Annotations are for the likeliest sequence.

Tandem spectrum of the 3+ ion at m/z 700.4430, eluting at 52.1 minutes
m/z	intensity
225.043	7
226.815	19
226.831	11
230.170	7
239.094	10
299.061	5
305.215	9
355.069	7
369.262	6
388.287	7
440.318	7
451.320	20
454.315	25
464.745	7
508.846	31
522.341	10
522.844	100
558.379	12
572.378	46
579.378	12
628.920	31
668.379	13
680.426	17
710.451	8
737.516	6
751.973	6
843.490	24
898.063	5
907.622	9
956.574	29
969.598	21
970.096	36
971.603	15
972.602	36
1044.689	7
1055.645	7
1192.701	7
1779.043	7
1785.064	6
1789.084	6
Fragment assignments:
y1 451.320
y2 579.378
y3 680.426
y4 843.490
y5 956.574
y6 1055.645
y7 1192.701
b1 737.516
b1 2+ 369.262
b3 907.622
b3 2+ 454.315
b4 1044.689
b4 2+ 522.844
b5 2+ 572.378
b6 2+ 628.920
b7 2+ 710.451
b8-H2O 2+ 751.973
intact tag 305.215
Peptide: [TMTpro]-K[TMTpro]AVHVLYTQK[TMTpro] (prob. 0.99)
Mods: a TMTpro tag on the N-terminus, a TMTpro tag on K1 and a TMTpro tag on K10
Monoisotopic mass: 2098.3084 Da
Precursor error: -0.6 ppm
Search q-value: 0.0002
Source protein: Swiss Army Knife 2H phosphoesterase domain-containing protein (Bd2054, Q6MLF7)
Measured neutral mass: 2098.307 Da
Order not fixed by the main ion series: A2-V3

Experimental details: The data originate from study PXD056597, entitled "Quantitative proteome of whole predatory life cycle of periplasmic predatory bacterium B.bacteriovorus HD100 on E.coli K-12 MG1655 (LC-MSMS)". The sample analysed here came from Bdellovibrio bacteriovorus HD100. Sample conditions: strain: HD100 and K-12 MG1655; material: cell pellet; genotype: wild type; medium: Ca/HEPES buffer. Protein digestion was performed with trypsin. The instrument in this experiment was Orbitrap Fusion Lumos.